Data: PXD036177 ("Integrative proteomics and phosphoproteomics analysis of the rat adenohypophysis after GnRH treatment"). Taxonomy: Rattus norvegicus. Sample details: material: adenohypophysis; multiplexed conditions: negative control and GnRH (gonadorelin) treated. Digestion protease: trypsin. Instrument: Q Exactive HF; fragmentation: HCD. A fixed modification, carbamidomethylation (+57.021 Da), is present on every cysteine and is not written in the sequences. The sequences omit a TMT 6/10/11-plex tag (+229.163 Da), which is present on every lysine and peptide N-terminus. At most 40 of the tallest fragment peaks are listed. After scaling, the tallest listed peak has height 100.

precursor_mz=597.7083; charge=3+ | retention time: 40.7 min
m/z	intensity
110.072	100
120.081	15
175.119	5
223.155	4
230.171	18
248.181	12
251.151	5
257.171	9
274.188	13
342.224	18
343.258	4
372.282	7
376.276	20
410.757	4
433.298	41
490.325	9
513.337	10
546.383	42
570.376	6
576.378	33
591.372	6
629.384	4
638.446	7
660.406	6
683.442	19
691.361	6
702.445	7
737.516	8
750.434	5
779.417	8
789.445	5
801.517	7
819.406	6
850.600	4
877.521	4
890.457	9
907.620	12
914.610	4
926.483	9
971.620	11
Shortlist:
1) M[+15.9949]IVIVLGHHLGK (prob. 0.99)
Modifications: oxidation on M1; Theoretical neutral mass: 1790.1006 Da; Explained intensity: 70%; Cleavages seen: 8 of 11; Precursor neutral mass: 1790.103 Da; Termini: one end was not made by the enzyme; Residues whose order the peaks leave open: M1-I4
Annotated peaks: imm H at 110.072, HL-CO internal at 223.155, whole tag at 230.171, HL internal at 251.151, y4^2 at 342.224, y1 at 376.276, y5^2 at 410.757, y2 at 433.298, y3 at 546.383, parent-CH4SO^3 at 576.378, b4-CH4SO at 638.446, y4 at 683.442, b4 at 702.445, b5-CH4SO at 737.516, b5 at 801.517, b6-CH4SO at 850.600, y6 at 877.521, b7-CH4SO at 907.620, b7 at 971.620